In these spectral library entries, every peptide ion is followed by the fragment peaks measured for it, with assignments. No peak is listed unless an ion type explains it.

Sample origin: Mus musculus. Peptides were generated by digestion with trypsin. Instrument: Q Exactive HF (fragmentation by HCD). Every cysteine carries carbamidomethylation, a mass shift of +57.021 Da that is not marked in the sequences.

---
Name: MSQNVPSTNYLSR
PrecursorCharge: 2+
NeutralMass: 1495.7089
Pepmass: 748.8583
mass_to_charge: [136.07, 175.12, 216.10, 219.08, 243.11, 262.15, 329.13, 330.14, 347.14, 429.21, 433.18, 461.18, 532.25, 560.25, 563.24, 840.42, 919.46, 937.47, 1036.53, 1150.58]
intensity: [2, 6, 8, 2, 5, 2, 6, 7, 2, 3, 2, 10, 2, 7, 2, 3, 2, 100, 7, 6]
ion: ["immonium Y", "y1", "int. SQ", "b2", "int. QN", "y2", "b3-H2O", "int. SQN", "b3", "int. SQNV", "a4", "b4", "a5", "b5", "int. PSTNY", "y7", "y8-H2O", "y8", "y9", "y10"]
Probability correct: 99%

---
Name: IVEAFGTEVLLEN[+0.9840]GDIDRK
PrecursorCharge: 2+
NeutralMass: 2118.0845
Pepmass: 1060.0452
mass_to_charge: [120.08, 129.10, 147.11, 159.08, 185.16, 201.09, 201.12, 213.16, 229.12, 300.15, 303.21, 342.20, 348.16, 413.24, 531.32, 700.36, 703.37, 818.39, 829.40, 847.41, 946.48, 947.43, 1173.61, 1272.67, 1401.70, 1502.75, 1559.79, 1777.88]
intensity: [27, 8, 20, 13, 74, 25, 8, 77, 9, 24, 43, 58, 9, 42, 29, 8, 100, 60, 8, 10, 10, 46, 54, 30, 21, 20, 62, 9]
ion: ["immonium F", "y1-H2O", "y1", "int. GT", "a2", "int. EA", "int. VE-CO", "b2", "int. VE", "int. VEA", "y2", "b3", "int. EAF", "b4", "y4", "b7-H2O", "y6", "y7", "b8-H2O", "b8", "b9", "y8", "y10", "y11", "y12", "y13", "y14", "y16"]
Probability correct: 99%